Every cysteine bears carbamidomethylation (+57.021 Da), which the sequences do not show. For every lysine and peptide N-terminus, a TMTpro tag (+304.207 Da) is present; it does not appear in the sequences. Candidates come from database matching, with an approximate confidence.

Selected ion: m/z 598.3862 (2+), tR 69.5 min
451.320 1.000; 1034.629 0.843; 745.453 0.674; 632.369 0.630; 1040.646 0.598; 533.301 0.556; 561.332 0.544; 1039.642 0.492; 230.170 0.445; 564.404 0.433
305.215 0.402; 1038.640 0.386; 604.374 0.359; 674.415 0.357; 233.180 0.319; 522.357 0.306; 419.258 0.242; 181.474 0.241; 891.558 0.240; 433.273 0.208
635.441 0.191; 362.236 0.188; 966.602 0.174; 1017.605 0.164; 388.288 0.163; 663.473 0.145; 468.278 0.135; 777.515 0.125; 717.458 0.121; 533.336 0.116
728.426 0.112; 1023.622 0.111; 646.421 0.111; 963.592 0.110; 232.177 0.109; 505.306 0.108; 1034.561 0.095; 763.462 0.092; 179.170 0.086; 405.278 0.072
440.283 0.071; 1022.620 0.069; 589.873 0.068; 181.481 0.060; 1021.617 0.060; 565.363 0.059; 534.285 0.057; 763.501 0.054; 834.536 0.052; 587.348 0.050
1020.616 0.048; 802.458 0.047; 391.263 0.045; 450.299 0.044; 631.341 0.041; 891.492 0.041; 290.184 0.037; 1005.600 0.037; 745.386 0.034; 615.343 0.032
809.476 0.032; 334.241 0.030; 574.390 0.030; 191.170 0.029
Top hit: GAAAGLK
Estimated confidence: 0.60
Other candidates: none close
Measured neutral mass: 1194.758 Da
Peak assignments:
mz,ion
305.215,whole tag
334.241,a1+
362.236,b1+
405.278,a2+
433.273,b2+
451.320,y1+
564.404,y2+
589.873,precursor-NH3++
604.374,a5+
632.369,b5+
717.458,a6+
745.453,b6+
763.501,y5+
834.536,y6+

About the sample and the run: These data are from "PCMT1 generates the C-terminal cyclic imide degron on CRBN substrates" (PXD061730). Species in the dataset: Homo sapiens and Mus musculus. The sample: run type: fraction series; material: hippocampus; tmt channels: wild type and Crbn knockout mice (4 each); fraction: 14. Enzyme used for proteolysis: trypsin. MS/MS on Orbitrap Eclipse, fragmentation by HCD.